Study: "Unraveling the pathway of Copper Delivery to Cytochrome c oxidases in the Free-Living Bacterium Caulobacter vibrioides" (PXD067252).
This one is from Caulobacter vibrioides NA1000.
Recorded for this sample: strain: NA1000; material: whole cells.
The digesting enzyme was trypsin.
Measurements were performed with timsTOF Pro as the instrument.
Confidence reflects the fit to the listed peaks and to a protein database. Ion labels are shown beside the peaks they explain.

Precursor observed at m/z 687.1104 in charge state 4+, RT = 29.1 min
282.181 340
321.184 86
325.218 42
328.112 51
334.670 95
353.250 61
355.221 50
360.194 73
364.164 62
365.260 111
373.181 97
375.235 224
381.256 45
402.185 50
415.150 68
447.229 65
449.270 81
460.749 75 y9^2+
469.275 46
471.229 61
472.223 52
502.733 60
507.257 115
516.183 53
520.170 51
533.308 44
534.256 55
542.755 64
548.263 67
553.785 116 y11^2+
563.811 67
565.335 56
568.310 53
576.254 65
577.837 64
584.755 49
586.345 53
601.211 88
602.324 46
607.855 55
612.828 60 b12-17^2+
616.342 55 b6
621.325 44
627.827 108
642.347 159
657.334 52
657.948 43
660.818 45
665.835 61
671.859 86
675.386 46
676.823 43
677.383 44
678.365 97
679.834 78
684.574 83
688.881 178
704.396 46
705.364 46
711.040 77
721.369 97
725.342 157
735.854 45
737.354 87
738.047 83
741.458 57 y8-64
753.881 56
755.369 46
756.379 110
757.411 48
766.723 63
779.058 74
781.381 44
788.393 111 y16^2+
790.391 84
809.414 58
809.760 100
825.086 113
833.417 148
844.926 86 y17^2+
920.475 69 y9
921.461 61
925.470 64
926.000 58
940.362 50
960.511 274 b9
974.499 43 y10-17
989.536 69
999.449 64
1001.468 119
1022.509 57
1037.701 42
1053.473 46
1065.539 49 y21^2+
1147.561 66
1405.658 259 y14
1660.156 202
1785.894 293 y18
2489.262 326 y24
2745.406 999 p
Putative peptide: AGKPVYSEKPLAVSPDDADKM(+15.99)VAAAAK - very likely, 90%
Elemental formula: C120H197N31O40S | Monoisotopic mass: 2744.4055 Da | Precursor error: +2.6 ppm | Share of listed intensity explained: 31% | Species: Caulobacter vibrioides | Neutral mass: 2744.412 Da